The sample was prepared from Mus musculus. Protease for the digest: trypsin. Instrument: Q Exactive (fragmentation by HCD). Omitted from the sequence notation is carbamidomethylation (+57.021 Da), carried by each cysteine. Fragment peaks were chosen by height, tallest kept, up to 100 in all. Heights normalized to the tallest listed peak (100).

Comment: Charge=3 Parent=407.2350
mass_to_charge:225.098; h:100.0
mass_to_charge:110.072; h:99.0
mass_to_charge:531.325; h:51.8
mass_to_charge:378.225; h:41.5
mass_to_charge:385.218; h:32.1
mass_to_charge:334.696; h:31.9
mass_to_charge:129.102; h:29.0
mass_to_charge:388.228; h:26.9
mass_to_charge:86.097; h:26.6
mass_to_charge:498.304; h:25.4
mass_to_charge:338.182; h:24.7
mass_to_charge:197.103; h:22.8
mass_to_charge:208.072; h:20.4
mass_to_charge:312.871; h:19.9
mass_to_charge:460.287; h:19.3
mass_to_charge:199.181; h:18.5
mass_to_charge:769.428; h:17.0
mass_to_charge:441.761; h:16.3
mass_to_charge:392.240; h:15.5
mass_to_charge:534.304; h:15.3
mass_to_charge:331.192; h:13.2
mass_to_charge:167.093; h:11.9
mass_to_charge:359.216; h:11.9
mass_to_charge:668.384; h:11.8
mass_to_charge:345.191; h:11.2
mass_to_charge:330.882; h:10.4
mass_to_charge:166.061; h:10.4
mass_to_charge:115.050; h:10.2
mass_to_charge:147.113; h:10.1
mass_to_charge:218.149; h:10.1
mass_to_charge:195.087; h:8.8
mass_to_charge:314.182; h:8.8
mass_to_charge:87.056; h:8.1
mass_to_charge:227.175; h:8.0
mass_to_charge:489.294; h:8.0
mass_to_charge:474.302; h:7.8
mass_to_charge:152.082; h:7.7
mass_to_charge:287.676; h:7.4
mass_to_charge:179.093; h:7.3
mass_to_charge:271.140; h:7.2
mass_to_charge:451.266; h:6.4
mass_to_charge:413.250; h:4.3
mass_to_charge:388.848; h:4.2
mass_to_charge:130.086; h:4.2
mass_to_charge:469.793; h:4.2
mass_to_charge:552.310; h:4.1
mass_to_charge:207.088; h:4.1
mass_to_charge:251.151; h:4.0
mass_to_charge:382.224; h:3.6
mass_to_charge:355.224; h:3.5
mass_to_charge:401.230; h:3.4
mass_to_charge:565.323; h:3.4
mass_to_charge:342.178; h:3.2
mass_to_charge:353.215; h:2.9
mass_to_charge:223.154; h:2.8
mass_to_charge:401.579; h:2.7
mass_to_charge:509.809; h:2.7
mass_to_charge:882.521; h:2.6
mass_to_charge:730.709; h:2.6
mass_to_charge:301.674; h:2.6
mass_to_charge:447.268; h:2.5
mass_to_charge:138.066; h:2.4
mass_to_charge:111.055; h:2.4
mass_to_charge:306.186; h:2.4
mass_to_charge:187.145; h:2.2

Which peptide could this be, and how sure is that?
SHILTHAK[GG]AK (high, 99%)

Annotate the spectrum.
- imm L/I, 86.097
- imm H, 110.072
- y1-18, 129.102
- y1-17, 130.086
- y1, 147.113
- a2, 197.103
- internal-IL-28, 199.181
- b2-18, 207.088
- y2, 218.149
- internal-HI-28, 223.154
- b2, 225.098
- internal-IL, 227.175
- internal-HI, 251.151
- internal-AK[GG], 314.182
- y5^2+, 334.696
- b3, 338.182
- b6^2+, 345.191
- y9^3+, 378.225
- y6^2+, 385.218
- parent-18^3+, 401.230
- y7^2+, 441.761
- b4, 451.266
- y3, 460.287
- y8-18^2+, 489.294
- y8^2+, 498.304
- y4, 531.325
- b5-18, 534.304
- b5, 552.310
- y5, 668.384
- y6, 769.428
- y7, 882.521